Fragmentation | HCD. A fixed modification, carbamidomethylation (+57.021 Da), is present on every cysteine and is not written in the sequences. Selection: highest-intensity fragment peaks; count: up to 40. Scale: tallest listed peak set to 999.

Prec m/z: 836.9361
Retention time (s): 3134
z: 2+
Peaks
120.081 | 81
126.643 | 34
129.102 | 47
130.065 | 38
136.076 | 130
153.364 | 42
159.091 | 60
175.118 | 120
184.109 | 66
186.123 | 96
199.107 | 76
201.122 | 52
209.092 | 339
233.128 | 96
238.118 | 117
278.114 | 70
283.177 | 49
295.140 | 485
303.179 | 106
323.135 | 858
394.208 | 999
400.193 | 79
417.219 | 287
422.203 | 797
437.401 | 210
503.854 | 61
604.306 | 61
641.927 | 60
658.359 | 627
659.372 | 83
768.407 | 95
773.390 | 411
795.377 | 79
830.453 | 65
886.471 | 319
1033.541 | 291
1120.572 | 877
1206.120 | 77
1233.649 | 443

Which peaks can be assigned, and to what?
175.118 → y1+
303.179 → y2+
417.219 → y3+
658.359 → y5+
773.390 → y6+
886.471 → y7+
1033.541 → y8+
1120.572 → y9+
1233.649 → y10+
400.193 → y3-NH3+
209.092 → b2-H2O+
323.135 → b4-H2O+
422.203 → b5-H2O+
199.107 → a2+
201.122 → internal LS
120.081 → F immonium

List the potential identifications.
1) EPGGVLSFLDQINQR 99%

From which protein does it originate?
Tyrosine-protein phosphatase non-receptor type 6 (PTPN6, P29350), residues 425 to 439.